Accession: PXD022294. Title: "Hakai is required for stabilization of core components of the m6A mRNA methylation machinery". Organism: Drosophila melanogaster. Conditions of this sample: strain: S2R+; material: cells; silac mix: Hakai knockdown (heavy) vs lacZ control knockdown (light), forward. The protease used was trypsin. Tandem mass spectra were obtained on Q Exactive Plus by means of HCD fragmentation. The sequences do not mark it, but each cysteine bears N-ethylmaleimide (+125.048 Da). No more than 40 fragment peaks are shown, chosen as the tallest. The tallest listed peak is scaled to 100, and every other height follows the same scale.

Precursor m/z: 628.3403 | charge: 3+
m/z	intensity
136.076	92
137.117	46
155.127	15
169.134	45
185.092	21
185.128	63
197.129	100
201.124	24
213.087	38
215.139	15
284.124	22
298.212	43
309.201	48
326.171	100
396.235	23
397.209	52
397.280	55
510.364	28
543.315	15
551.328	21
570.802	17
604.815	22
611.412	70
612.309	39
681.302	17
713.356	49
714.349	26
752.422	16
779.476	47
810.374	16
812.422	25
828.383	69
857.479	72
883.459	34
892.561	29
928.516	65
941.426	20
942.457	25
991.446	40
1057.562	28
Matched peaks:
m/z 136.076: Imm-Y
m/z 828.383: y(8)
m/z 713.356: y(7)
m/z 309.201: y(3)
m/z 779.476: b(7)
m/z 137.117: y(1)-H2O
m/z 991.446: y(9)
m/z 612.309: y(6)
m/z 892.561: b(8)
m/z 396.235: y(4)
m/z 810.374: y(8)-H2O
m/z 155.127: y(1)
Ranked matches:
#1 LK(+8.01)TLLSDIYDTSESPGK(+8.01): 0.98
Elemental formula: C70[13C]12H135N15[15N]4O30 | Calculated monoisotopic mass: 1881.9906 Da | Cleavages seen: 8 of 16 | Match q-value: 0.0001 | Neutral mass: 1881.999 Da | Order not fixed by the main ion series: L1-D7, S12-E13, P15-G16